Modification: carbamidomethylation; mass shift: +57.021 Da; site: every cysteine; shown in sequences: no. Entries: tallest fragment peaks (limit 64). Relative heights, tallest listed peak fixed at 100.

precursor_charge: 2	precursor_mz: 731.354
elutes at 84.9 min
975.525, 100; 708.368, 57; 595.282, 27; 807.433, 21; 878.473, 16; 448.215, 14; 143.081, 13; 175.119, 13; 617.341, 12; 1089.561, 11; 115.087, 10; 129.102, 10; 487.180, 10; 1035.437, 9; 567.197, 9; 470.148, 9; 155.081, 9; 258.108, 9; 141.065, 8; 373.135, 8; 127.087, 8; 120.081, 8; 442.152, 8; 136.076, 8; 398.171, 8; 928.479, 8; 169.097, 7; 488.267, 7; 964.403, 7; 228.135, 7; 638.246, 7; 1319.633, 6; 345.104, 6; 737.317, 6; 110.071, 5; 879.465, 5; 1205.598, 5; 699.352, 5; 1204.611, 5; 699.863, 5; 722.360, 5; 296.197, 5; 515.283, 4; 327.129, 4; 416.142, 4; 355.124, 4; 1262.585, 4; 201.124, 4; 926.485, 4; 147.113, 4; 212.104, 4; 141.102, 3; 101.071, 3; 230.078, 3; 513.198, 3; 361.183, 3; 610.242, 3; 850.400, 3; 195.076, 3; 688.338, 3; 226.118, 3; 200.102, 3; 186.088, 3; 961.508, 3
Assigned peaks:
- y1 +R, 175.119
- y3 +GE, 361.183
- y4 +S, 448.215
- y5 +F, 595.282
- y6 +L, 708.368
- y7 +V, 807.433
- y8 +A, 878.473
- y9 +P, 975.525
- y9²⁺, 488.267
- y10 +N, 1089.561
- y12 +DD, 1319.633
- b2 +AA, 143.081
- b3 +D, 258.108
- b4 +D, 373.135
- b5 +N, 487.180
- b4-H2O, 355.124
- b5-NH3, 470.148
- b7-NH3, 638.246
- b8-NH3, 737.317
- b9-NH3, 850.400
- a2, 115.087
- PA-CO internal, 141.102
- PA internal, 169.097
- NP internal, 212.104
- DN internal, 230.078
- DNP internal, 327.129
- DDN internal, 345.104
- ADDN internal, 416.142
- F immonium, 120.081
Sequences that fit:
1. AADDNPAVLFSGER | 99%
Chemical formula: C62H96N18O23; Calculated monoisotopic mass: 1460.6896 Da; Matched intensity: 66%; Cleavages seen: 11 of 13; Precursor neutral mass: 1460.693 Da; Order not shown by the fragments: G12-E13

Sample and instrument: Enzyme used for proteolysis: trypsin. Spectra from Orbitrap Exploris 480, fragmentation method HCD.